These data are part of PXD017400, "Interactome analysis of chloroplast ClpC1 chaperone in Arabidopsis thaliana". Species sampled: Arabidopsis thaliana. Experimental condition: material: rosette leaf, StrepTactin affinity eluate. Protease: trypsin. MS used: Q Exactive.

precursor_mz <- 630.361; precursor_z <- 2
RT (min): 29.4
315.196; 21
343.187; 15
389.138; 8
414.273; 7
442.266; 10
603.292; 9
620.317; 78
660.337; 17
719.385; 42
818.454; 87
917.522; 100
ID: ATGIVVVPGSGFR
How sure: 90%
PTMs: none
Elemental formula: C57H94N16O16
Share of listed intensity explained: 85%
Backbone bonds with an ion: 4 of 12
Stretches of unproven order: A1-I4, P8-R13
What each peak is:
414.273  a5
442.266  b5
603.292  y6-NH3
620.317  y6
719.385  y7
818.454  y8
917.522  y9